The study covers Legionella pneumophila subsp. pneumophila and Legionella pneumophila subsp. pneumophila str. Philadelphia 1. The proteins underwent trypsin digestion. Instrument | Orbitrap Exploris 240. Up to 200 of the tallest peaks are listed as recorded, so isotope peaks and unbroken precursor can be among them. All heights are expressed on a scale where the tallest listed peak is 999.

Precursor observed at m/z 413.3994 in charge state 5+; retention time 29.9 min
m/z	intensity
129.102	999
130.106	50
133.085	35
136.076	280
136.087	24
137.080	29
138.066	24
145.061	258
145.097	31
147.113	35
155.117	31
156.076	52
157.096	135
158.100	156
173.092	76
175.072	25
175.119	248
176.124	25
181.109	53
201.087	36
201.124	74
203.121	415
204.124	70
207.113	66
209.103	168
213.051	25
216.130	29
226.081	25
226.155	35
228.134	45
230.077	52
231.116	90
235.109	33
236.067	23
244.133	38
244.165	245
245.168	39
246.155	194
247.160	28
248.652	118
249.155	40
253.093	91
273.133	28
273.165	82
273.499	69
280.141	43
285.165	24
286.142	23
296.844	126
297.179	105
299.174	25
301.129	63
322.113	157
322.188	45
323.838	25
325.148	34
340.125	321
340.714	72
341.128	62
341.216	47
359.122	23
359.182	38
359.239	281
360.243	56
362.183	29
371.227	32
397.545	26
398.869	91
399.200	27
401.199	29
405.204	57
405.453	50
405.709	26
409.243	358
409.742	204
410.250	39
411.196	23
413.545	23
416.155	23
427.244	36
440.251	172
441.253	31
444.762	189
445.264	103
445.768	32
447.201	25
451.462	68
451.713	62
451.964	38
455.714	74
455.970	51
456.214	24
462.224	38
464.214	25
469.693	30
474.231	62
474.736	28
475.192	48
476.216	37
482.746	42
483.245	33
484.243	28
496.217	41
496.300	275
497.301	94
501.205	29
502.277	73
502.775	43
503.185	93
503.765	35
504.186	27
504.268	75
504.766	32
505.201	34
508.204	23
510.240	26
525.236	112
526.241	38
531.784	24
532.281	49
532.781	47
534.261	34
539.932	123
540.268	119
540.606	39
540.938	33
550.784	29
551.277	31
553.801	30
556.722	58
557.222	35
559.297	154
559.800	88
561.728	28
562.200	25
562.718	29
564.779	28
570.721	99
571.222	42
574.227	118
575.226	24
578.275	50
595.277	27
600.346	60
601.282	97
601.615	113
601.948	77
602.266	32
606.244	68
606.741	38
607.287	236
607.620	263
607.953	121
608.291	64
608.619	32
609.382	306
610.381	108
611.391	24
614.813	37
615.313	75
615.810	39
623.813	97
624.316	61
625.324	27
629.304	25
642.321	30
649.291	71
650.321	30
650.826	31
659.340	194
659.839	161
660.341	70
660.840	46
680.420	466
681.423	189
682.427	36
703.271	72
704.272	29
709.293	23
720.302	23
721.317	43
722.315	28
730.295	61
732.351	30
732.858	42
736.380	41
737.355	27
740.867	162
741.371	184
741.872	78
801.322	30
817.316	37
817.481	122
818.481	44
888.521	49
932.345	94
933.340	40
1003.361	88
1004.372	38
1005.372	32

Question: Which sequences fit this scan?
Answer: {"SGVSDHYAENDAHALHLAR": "99%"}

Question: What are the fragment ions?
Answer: y1 at 175.119 | y2 at 246.155 | y3 at 359.239 | y4 at 496.300 | y4 2+ at 248.652 | y5 at 609.382 | y6 at 680.420 | y6 2+ at 340.714 | y7 at 817.481 | y7 2+ at 409.243 | y7 3+ at 273.165 | y8 at 888.521 | y8 2+ at 444.762 | y8 3+ at 296.844 | y9 2+ at 502.277 | y10 2+ at 559.297 | y11 2+ at 623.813 | y12 2+ at 659.340 | y13 2+ at 740.867 | y14 3+ at 539.932 | y15 3+ at 578.275 | y16 3+ at 607.287 | b2 at 145.061 | b3 at 244.133 | y10-NH3 2+ at 550.784 | y11-H2O 2+ at 614.813 | y11-NH3 2+ at 615.313 | y12-H2O 2+ at 650.321 | y12-NH3 2+ at 650.826 | y13-NH3 2+ at 732.351 | int. GV-CO at 129.102 | int. GV at 157.096 | int. AE-CO at 173.092 | int. AH-CO at 181.109 | int. AE at 201.087 | int. YA-CO at 207.113 | int. AH at 209.103 | int. ND at 230.077 | int. YA at 235.109 | int. DH at 253.093 | int. HY-CO at 273.133 | int. AHA at 280.141 | int. HY at 301.129 | int. SDH-H2O at 322.113 | int. HAL at 322.188 | int. SDH at 340.125 | int. END at 359.122 | int. DHY at 416.155 | int. HYAE at 501.205 | int. SDHY at 503.185 | Imm-Y at 136.076 | int. GV-CO M+1 at 130.106 | Imm-Y M+1 at 137.080 | y1 M+1 at 176.124 | y2 M+1 at 247.160 | y4 2+ M+1 at 249.155 | y7 3+ M+1 at 273.499 | y8 3+ M+1 at 297.179 | int. SDH M+1 at 341.128 | y6 2+ M+1 at 341.216 | y3 M+1 at 360.243 | y7 2+ M+1 at 409.742 | y8 2+ M+1 at 445.264 | y8 2+ M+2 at 445.768 | y4 M+1 at 497.301 | y9 2+ M+1 at 502.775 | int. SDHY M+1 at 504.186 | y14 3+ M+1 at 540.268 | y14 3+ M+2 at 540.606 | y14 3+ M+3 at 540.938 | y10 2+ M+1 at 559.800 | y16 3+ M+1 at 607.620 | y16 3+ M+2 at 607.953 | y16 3+ M+3 at 608.291 | y5 M+1 at 610.381 | y11-NH3 2+ M+1 at 615.810 | y11 2+ M+1 at 624.316 | y12 2+ M+1 at 659.839 | y12 2+ M+2 at 660.341 | y12 2+ M+3 at 660.840 | y6 M+1 at 681.423 | y6 M+2 at 682.427 | y13-NH3 2+ M+1 at 732.858 | y13 2+ M+1 at 741.371 | y13 2+ M+2 at 741.872 | y7 M+1 at 818.481